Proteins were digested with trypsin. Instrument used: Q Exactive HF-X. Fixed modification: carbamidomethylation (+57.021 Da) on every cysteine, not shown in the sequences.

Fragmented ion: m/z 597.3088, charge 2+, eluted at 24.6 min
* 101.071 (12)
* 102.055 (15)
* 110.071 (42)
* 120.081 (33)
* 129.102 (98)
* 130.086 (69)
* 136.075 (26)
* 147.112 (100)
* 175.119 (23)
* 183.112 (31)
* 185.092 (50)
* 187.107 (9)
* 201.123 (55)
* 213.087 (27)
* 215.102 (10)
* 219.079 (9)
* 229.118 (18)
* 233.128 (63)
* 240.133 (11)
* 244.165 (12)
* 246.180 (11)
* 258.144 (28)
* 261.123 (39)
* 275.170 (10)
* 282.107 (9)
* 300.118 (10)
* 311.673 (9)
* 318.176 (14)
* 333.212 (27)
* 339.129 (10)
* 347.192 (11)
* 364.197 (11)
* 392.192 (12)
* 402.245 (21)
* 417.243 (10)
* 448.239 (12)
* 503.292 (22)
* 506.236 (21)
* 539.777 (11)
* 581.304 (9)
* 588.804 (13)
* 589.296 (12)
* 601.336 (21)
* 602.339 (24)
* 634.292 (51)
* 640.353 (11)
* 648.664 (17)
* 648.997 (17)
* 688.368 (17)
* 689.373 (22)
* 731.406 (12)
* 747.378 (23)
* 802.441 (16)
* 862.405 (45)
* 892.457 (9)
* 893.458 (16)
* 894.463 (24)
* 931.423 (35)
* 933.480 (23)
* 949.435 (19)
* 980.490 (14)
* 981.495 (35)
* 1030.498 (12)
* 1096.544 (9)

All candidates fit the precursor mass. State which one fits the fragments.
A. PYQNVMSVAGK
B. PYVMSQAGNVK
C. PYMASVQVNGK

It is C, PYMASVQVNGK. For the b and y ions, the match counts are 5 for A, 6 for B and 8 for C.

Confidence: 90%
Fragment matches: imm. Q 101.071; y1-18 129.102; y1-17 130.086; imm. Y 136.075; y1 147.112; y2-17 187.107; a2 233.128; internal ASV-18 240.133; internal ASV 258.144; b2 261.123; y3 318.176; y4 417.243; y7 731.406; y8 802.441; y9 933.480; y10 1096.544